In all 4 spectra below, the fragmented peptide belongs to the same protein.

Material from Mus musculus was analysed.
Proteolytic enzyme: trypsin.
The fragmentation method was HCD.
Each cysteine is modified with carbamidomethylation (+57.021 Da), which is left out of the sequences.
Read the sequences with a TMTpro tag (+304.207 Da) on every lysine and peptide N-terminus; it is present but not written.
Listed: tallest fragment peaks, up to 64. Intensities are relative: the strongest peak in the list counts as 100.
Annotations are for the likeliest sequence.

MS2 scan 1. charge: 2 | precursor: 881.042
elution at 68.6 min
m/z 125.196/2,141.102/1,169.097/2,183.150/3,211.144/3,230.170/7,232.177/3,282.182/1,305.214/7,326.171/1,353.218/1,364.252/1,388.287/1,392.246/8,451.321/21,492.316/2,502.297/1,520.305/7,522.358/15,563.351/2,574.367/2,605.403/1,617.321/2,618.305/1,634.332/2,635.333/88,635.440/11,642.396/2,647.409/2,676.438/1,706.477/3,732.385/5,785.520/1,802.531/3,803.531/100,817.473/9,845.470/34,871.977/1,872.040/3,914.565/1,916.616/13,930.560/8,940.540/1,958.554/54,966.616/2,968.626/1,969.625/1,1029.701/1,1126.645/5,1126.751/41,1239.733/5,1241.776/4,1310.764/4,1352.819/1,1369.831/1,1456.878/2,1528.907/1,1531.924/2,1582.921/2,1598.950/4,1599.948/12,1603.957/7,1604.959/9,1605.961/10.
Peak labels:
- 451.32: y1 +K
- 522.36: y2 +A
- 635.44: y3 +L
- 706.48: y4 +A
- 803.53: y5 +P
- 916.62: y6 +I
- 1029.70: y7 +I
- 1126.75: y8 +P
- 1241.78: y9 +D
- 1369.83: y10 +Q
- 392.25: b1 +S
- 520.31: b2 +Q
- 635.33: b3 +D
- 732.39: b4 +P
- 845.47: b5 +I
- 958.55: b6 +I
- 1126.65: b8 +PA
- 1239.73: b9 +L
- 1310.76: b10 +A
- 1352.82: y10-NH3
- 502.30: b2-H2O
- 617.32: b3-H2O
- 618.31: b3-NH3
- 940.54: b6-H2O
- 364.25: a1
- 817.47: a5
- 930.56: a6
- 872.04: prec-H2O++
- 141.10: int(PA-CO)
- 169.10: int(PA)
- 183.15: int(PI-CO)
- 211.14: int(PI)
- 282.18: int(IPA)
- 326.17: int(DPI)
- 353.22: int(PALA)
- 492.32: int(PIIPA)
- 605.40: int(PIIPAL)
- 305.21: intact tag
Best candidate: SQDPIIPALAK
Certainty: 99%
Other contenders: none close

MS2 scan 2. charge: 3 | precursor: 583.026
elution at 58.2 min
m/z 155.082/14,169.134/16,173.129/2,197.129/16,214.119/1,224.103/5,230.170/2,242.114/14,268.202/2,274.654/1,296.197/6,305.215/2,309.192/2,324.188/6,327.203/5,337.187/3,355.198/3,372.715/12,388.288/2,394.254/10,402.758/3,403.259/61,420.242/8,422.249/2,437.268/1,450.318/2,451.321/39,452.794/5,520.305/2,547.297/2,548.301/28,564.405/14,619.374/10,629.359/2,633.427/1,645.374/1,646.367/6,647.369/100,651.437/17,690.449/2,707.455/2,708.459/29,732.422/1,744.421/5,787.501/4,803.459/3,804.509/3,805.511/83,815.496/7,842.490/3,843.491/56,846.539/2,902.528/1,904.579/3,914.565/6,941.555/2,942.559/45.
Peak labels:
- 451.32: y1 +K
- 564.41: y2 +L
- 651.44: y3 +S
- 708.46: y4 +G
- 805.51: y5 +P
- 403.26: y5++
- 904.58: y6 +V
- 452.79: y6++
- 420.24: b1 +D
- 548.30: b2 +Q
- 647.37: b3 +V
- 744.42: b4 +P
- 843.49: b5 +V
- 942.56: b6 +V
- 633.43: y3-H2O
- 690.45: y4-H2O
- 787.50: y5-H2O
- 394.25: y5-H2O++
- 629.36: b3-H2O
- 520.31: a2
- 619.37: a3
- 815.50: a5
- 914.57: a6
- 155.08: int(PG)
- 169.13: int(VP-CO)
- 197.13: int(VP)
- 224.10: int(PGS-H2O)
- 242.11: int(PGS)
- 296.20: int(VPV)
- 355.20: int(PGSL)
- 305.22: intact tag
Best candidate: DQVPVVPGSLK
Certainty: 99%
Other contenders: none close

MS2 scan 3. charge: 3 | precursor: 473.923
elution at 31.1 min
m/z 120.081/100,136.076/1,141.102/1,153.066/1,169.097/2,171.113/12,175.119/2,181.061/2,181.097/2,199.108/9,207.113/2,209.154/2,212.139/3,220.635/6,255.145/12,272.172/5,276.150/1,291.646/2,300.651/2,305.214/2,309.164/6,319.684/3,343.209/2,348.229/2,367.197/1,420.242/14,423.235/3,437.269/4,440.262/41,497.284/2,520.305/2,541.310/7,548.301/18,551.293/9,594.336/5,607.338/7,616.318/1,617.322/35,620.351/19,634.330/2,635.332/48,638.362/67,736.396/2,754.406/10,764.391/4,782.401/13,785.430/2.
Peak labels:
- 175.12: y1 +R
- 272.17: y2 +P
- 343.21: y3 +A
- 440.26: y4 +P
- 220.64: y4++
- 541.31: y5 +T
- 638.36: y6 +P
- 319.68: y6++
- 785.43: y7 +F
- 420.24: b1 +D
- 548.30: b2 +Q
- 635.33: b3 +S
- 782.40: b4 +F
- 255.15: y2-NH3
- 423.24: y4-NH3
- 620.35: y6-H2O
- 617.32: b3-H2O
- 764.39: b4-H2O
- 520.31: a2
- 607.34: a3
- 754.41: a4
- 141.10: int(PA-CO)
- 169.10: int(PA)
- 171.11: int(PT-CO)
- 181.10: int(PT-H2O)
- 199.11: int(PT)
- 367.20: int(PTPA)
- 120.08: imm. F
- 305.21: intact tag
Best candidate: DQSFPTPAPR
Certainty: 99%
Other contenders: none close

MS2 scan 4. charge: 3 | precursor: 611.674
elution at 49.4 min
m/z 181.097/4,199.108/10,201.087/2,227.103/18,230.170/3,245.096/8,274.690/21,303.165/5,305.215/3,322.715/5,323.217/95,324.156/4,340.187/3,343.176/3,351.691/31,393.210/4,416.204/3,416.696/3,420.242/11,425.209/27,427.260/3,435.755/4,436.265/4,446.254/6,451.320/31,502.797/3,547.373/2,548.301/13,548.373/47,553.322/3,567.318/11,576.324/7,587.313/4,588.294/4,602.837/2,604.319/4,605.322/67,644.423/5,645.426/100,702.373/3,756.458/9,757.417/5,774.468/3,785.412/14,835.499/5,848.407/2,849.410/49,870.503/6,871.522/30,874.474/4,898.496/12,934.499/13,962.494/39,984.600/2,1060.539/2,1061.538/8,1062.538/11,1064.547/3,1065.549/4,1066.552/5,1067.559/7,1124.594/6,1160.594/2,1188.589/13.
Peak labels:
- 451.32: y1 +K
- 548.37: y2 +P
- 274.69: y2++
- 645.43: y3 +P
- 323.22: y3++
- 774.47: y4 +E
- 871.52: y5 +P
- 436.27: y5++
- 984.60: y6 +L
- 420.24: b1 +D
- 548.30: b2 +Q
- 605.32: b3 +G
- 702.37: b4 +P
- 849.41: b5 +M(ox)
- 962.49: b6 +L
- 1188.59: b8 +PE
- 756.46: y4-H2O
- 427.26: y5-H2O++
- 587.31: b3-H2O
- 588.29: b3-NH3
- 785.41: b5-CH4SO
- 898.50: b6-CH4SO
- 1124.59: b8-CH4SO
- 934.50: a6
- 1160.59: a8
- 199.11: int(PE-CO)
- 227.10: int(PE)
- 245.10: int(PM(ox))
- 324.16: int(PEP)
- 340.19: int(LPE)
- 305.22: intact tag
Best candidate: DQGPM(ox)LPEPPK
Certainty: 99%
Other contenders: none close

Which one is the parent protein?
Microtubule-associated protein 6 (Map6, Q7TSJ2).

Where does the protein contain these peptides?
DQVPVVPGSLK (619-629), DQSFPTPAPR (707-716), SQDPIIPALAK (808-818), DQGPMLPEPPK (819-829).

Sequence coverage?
43 of its 906 residues (5%).